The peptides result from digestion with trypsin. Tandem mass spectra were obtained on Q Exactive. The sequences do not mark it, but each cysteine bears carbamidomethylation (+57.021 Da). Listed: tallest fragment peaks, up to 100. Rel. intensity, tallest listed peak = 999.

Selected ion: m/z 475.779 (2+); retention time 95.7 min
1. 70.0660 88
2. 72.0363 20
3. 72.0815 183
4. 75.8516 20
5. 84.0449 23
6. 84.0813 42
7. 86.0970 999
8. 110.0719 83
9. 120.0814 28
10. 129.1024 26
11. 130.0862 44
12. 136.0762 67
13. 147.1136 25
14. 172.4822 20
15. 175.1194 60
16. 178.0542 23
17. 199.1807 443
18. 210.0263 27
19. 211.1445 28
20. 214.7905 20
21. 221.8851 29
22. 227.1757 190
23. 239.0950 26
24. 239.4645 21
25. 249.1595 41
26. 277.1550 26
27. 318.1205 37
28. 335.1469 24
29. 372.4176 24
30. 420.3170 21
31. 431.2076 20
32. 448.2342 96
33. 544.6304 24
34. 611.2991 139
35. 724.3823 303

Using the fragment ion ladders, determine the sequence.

Neutral mass 949.543 Da (precursor m/z 475.779, 2+).

Reading the y ions from the C-terminus, with water plus a proton (19.018) as the start:
y1 175.1194: +156.1016 = R
y2 335.1469: +160.0275 = C(+57.02)
y3 448.2342: +113.0873 = L/I
y4 611.2991: +163.0649 = Y
y5 724.3823: +113.0832 = L/I
Subtracting the last y ion from MH+: 226.17 = tentatively L/I + L/I

Sequence with mass gaps: (226.17 Da)LYLCR. I and L are not distinguished.

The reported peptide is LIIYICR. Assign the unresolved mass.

The gap of 226.17 is LI, calculated 226.168.
Total: 949.542 Da calculated, 949.543 Da from the precursor.

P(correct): 0.99
Annotation: imm L/I at 86.0970, imm Y at 136.0762, y1 at 175.1194, a2 at 199.1807, b2 at 227.1757, internal IY-28 at 249.1595, internal IY at 277.1550, y2-17 at 318.1205, y2 at 335.1469, y3-17 at 431.2076, y3 at 448.2342, y4 at 611.2991, y5 at 724.3823